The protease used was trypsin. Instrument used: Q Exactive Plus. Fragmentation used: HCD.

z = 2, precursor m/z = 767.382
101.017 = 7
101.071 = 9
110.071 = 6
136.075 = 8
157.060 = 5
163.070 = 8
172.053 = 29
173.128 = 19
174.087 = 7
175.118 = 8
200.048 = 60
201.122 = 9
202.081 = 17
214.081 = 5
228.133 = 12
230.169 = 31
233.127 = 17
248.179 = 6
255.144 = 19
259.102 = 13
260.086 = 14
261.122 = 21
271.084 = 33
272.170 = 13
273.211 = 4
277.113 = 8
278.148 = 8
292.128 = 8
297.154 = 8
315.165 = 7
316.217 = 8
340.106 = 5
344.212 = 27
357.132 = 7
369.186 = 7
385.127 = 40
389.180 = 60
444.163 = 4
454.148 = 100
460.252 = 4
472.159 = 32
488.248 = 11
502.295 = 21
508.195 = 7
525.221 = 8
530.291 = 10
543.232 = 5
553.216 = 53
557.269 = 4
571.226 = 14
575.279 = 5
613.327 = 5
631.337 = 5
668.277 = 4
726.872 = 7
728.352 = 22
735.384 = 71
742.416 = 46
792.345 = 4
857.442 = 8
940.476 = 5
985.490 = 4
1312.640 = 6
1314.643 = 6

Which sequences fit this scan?
[+229.1629]-NWM[+15.9949]N[+0.9840]SLGVNPR (confidence 99%)

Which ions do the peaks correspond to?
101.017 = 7 [?]
101.071 = 9 [?]
110.071 = 6 [?]
136.075 = 8 [?]
157.060 = 5 [?]
163.070 = 8 [?]
172.053 = 29 [?]
173.128 = 19 [?]
174.087 = 7 [?]
175.118 = 8 [y1]
200.048 = 60 [?]
201.122 = 9 [?]
202.081 = 17 [?]
214.081 = 5 [?]
228.133 = 12 [?]
230.169 = 31 [intact tag]
233.127 = 17 [?]
248.179 = 6 [?]
255.144 = 19 [y2-NH3]
259.102 = 13 [?]
260.086 = 14 [?]
261.122 = 21 [?]
271.084 = 33 [?]
272.170 = 13 [y2]
273.211 = 4 [?]
277.113 = 8 [?]
278.148 = 8 [?]
292.128 = 8 [?]
297.154 = 8 [?]
315.165 = 7 [?]
316.217 = 8 [a1]
340.106 = 5 [?]
344.212 = 27 [b1]
357.132 = 7 [?]
369.186 = 7 [y3-NH3]
385.127 = 40 [?]
389.180 = 60 [?]
444.163 = 4 [?]
454.148 = 100 [?]
460.252 = 4 [?]
472.159 = 32 [?]
488.248 = 11 [?]
502.295 = 21 [a2]
508.195 = 7 [?]
525.221 = 8 [?]
530.291 = 10 [b2]
543.232 = 5 [?]
553.216 = 53 [?]
557.269 = 4 [?]
571.226 = 14 [?]
575.279 = 5 [?]
613.327 = 5 [b3-CH4SO]
631.337 = 5 [?]
668.277 = 4 [?]
726.872 = 7 [?]
728.352 = 22 [b4-CH4SO]
735.384 = 71 [parent-CH4SO^2]
742.416 = 46 [y7]
792.345 = 4 [b4]
857.442 = 8 [y8]
940.476 = 5 [y9-CH4SO]
985.490 = 4 [b7-CH4SO]
1312.640 = 6 [?]
1314.643 = 6 [?]